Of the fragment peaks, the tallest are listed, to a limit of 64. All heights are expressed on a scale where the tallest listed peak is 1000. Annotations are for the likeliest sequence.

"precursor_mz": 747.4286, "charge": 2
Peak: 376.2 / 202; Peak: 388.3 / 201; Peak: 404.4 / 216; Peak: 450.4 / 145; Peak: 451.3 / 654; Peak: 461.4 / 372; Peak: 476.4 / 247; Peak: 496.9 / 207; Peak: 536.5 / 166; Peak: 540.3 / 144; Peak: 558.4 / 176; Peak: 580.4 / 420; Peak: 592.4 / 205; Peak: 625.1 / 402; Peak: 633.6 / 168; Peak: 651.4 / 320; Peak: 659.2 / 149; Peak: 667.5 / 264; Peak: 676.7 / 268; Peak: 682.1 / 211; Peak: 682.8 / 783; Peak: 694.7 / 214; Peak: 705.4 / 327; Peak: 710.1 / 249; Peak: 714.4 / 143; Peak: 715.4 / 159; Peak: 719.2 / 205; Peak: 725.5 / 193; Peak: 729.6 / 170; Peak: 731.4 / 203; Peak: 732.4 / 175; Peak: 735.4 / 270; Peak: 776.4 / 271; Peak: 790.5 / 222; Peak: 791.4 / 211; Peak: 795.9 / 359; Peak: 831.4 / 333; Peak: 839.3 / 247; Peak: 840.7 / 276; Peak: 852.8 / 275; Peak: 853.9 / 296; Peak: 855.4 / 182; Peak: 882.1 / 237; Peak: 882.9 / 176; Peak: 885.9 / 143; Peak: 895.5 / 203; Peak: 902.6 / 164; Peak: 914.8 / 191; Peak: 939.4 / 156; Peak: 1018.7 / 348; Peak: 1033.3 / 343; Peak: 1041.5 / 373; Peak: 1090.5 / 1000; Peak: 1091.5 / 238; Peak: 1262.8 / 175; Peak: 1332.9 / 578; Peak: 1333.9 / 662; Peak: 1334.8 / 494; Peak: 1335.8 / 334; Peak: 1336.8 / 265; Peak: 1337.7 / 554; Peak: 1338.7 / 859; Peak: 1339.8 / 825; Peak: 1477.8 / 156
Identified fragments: 1090.5 is y(10), 461.4 is b(2), 1018.7 is b(7), 1033.3 is y(9), 705.4 is b(4), 776.4 is b(5), 476.4 is y(4), 1091.5 is y(10) M+1, 404.4 is b(1), 592.4 is b(3), 376.2 is a(1), 1262.8 is b(9), 902.6 is y(8)
What it could be:
#1 [+304.2071]-VGMLALEMLGR (99%)
Formula: C59[13C]7H117N15[15N]2O17S2
Calculated monoisotopic mass: 1492.8430 Da
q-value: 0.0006
Protein's organism: Homo sapiens
Observed mass: 1492.843 Da
Order not fixed by the main ion series: L6-E7, M8-L9, G10-R11

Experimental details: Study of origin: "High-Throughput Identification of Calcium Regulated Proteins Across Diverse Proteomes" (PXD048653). The sample originates from Homo sapiens. Sample details: strain: HEK293T; material: cell lysate, soluble fraction after heating; treatment: thermal gradient 42-62 °C (PISA); fraction: 3. The protein sample was treated with trypsin for digestion. Recorded with CID fragmentation (instrument: Orbitrap Eclipse). Fragment tolerance: 0.5 m/z.